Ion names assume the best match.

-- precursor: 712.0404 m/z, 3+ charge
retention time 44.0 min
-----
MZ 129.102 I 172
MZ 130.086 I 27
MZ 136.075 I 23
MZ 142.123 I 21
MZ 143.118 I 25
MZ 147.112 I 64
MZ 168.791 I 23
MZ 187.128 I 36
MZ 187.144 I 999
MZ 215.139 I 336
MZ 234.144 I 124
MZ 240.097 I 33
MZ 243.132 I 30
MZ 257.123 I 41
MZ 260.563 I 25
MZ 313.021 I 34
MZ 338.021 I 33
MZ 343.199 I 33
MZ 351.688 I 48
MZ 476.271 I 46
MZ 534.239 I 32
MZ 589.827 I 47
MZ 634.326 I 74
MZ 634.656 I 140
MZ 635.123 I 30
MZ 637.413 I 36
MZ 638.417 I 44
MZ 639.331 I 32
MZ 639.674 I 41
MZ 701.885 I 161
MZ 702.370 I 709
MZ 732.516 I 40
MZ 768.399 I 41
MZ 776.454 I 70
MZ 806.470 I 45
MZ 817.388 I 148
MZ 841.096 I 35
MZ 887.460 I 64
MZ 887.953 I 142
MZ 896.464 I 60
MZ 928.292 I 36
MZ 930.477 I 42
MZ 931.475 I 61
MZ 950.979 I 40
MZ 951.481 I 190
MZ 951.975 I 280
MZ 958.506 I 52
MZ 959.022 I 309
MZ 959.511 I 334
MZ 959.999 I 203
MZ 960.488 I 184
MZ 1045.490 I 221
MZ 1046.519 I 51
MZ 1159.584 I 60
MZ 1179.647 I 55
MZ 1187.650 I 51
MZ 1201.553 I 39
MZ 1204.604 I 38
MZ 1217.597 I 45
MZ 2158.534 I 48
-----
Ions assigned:
147.11	y1 +K
476.27	y4 +ETV
702.37	y6 +PE
351.69	y6++
817.39	y7 +D
930.48	y8 +I
1045.49	y9 +D
960.00	y16++
215.14	b2 +TL
343.20	b3 +Q
129.10	y1-H2O
130.09	y1-NH3
887.46	y15-NH3++
950.98	y16-H2O++
951.48	y16-NH3++
958.51	b8-NH3
187.14	a2
257.12	QQ internal
931.48	y8 isotope
951.98	y16-NH3++ isotope
959.51	b8-NH3 isotope
Candidates, best first:
* TLQQQTFKIDIDPEETVK at M+1 [90%]
Modified residues: none | Molecular formula: C94H153N23O33 | Monoisotopic mass: 2132.1001 Da | Share of listed intensity explained: 63% | Backbone bonds with an ion: 8 of 17 | Neutral mass: 2133.099 Da (M+1 peak)

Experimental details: Source species: Homo sapiens. The protein sample was treated with trypsin for digestion. MS2 fragmentation method: HCD.